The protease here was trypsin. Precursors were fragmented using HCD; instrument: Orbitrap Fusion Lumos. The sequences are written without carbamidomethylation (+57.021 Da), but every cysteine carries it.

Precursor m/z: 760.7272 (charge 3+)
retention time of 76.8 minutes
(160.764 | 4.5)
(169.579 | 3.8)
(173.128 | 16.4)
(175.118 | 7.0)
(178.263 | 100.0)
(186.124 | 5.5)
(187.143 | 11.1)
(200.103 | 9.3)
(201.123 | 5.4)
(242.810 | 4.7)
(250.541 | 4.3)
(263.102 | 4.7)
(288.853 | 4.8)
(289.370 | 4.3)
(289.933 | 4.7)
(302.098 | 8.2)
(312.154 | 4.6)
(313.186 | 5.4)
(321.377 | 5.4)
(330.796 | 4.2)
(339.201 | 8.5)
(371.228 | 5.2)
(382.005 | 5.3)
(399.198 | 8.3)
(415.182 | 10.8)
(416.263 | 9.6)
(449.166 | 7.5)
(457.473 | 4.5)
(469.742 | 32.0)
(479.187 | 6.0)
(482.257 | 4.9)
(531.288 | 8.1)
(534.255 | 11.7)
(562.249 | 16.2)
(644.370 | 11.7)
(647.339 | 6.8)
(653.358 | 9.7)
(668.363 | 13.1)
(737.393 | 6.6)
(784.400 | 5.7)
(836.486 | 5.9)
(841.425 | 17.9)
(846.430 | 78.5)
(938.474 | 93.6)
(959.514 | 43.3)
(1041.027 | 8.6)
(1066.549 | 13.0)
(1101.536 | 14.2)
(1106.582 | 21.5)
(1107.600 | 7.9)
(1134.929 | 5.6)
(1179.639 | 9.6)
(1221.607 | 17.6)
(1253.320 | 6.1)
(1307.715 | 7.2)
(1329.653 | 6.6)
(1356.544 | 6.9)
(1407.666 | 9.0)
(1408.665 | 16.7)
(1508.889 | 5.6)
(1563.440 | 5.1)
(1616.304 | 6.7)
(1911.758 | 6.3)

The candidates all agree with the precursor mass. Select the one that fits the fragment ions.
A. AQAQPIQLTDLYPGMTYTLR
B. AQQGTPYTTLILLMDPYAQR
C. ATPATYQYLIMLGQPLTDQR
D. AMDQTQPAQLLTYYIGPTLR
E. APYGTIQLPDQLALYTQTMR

AQAQPIQLTDLYPGMTYTLR, candidate A.

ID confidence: confident, 99%
Ion assignments:
m/z 175.118: y1
m/z 186.124: y3-H2O 2+
m/z 200.103: b2
m/z 339.201: int QPI
m/z 399.198: b4
m/z 469.742: y8 2+
m/z 653.358: y5
m/z 668.363: int PIQLTD
m/z 737.393: b7
m/z 784.400: y6
m/z 841.425: y7
m/z 938.474: y8
m/z 1066.549: b10
m/z 1101.536: y9
m/z 1179.639: b11
m/z 1329.653: y11
Another precursor seems to contribute: IGEDFISDLDQLR/2 at m/z 760.88, with b4 415.182, y3 416.263, y4 531.288, b5 562.249, y5 644.370, y7 846.430, y8 959.514, y9 1106.582, y10 1221.607, y12 1407.666